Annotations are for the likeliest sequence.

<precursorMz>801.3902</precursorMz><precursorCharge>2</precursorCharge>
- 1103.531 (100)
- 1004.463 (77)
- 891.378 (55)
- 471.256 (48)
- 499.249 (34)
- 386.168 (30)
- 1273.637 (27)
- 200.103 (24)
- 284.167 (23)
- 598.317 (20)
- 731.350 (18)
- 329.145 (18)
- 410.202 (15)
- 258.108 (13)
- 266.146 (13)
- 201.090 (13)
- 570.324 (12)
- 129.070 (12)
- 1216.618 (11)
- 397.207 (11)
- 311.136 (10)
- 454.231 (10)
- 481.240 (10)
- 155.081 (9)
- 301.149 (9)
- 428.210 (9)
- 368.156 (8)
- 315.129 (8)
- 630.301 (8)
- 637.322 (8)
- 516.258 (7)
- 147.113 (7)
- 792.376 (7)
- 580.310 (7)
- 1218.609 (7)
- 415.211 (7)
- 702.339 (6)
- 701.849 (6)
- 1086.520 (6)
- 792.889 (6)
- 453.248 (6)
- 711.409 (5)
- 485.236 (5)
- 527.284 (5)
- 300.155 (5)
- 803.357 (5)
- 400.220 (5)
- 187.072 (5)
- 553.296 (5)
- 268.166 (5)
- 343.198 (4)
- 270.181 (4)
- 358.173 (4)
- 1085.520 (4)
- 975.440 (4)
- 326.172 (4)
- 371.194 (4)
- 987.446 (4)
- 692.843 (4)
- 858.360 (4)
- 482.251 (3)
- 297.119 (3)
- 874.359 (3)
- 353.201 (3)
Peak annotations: 147.113 -> y1 | 284.167 -> y2 | 415.211 -> y3 | 516.258 -> y4 | 630.301 -> y5 | 731.350 -> y6 | 891.378 -> y7 | 1004.463 -> y8 | 1103.531 -> y9 | 1216.618 -> y10 | 1273.637 -> y11 | 637.322 -> y11(2+) | 701.849 -> y12(2+) | 200.103 -> b3 | 329.145 -> b4 | 386.168 -> b5 | 499.249 -> b6 | 598.317 -> b7 | 711.409 -> b8 | 1086.520 -> b11 | 874.359 -> y7-17 | 1085.520 -> y9-18 | 692.843 -> y12-18(2+) | 311.136 -> b4-18 | 368.156 -> b5-18 | 481.240 -> b6-18 | 580.310 -> b7-18 | 301.149 -> a4 | 358.173 -> a5 | 471.256 -> a6 | 570.324 -> a7 | 187.072 -> internal EG | 258.108 -> internal GAE | 270.181 -> internal GIV | 300.155 -> internal EGI | 315.129 -> internal GAEG | 371.194 -> internal AEGI
Putative IDs:
#1 AGAEGIVLC(+57.02)TNTMHK, probability 0.99
PTMs: carbamidomethylation on C9; Intensity explained: 78%; Bond coverage: 12 of 14; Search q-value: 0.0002; Source protein: L-aspartate/glutamate-specific racemase (ygeA, A0A0H3JGH6); Location: 74-88; Precursor neutral mass: 1600.766 Da; Residues whose order the peaks leave open: A1-A3

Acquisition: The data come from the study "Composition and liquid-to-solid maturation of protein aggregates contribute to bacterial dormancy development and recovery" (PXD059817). Derived from Escherichia coli. Experimental condition: material: cells; extract: insoluble protein aggregates (detergent-washed pellet). The protease used was trypsin. Instrument of acquisition: Q Exactive HF.